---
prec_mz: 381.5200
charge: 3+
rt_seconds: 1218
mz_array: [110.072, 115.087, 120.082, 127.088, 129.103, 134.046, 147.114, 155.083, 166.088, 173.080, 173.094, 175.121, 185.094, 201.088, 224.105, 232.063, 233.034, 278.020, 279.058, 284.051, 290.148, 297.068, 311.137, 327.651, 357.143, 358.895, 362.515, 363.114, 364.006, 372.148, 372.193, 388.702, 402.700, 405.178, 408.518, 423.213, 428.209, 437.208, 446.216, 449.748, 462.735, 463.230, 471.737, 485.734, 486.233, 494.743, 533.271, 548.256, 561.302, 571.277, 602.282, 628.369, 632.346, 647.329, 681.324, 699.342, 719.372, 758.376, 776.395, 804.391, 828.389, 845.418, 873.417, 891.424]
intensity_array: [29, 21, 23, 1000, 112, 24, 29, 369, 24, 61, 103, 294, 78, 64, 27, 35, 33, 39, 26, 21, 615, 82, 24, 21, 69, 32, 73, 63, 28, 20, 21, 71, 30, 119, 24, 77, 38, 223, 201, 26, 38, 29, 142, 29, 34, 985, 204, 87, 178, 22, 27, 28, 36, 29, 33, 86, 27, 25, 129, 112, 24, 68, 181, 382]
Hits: {"GPPN[Deamidated]GSVKDDR": "90%"}
Mods: deamidation on N4
Monoisotopic mass: 1141.5364 Da
Mass error: +1.6 ppm
Cleavages seen: 10 of 10
Protein: Huntingtin-interacting protein 1-related protein (HIP1R, O75146)
Position in protein: 342-352
Protein's organism: Homo sapiens
Peaks accounted for: 127.09 [a2], 155.08 [b2], 175.12 [y1], 290.15 [y2], 357.14 [internal PN[Deamidated]GS], 362.52 [y10+++], 388.70 [y7++], 405.18 [y3], 437.21 [y8-H2O++], 446.22 [y8++], 485.73 [y9-H2O++], 486.23 [y9-NH3++], 494.74 [y9++], 533.27 [y4], 632.35 [y5], 719.37 [y6], 776.40 [y7], 873.42 [y8-H2O], 891.42 [y8]

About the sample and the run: The sample is from Homo sapiens. Note that fragmentation was by HCD.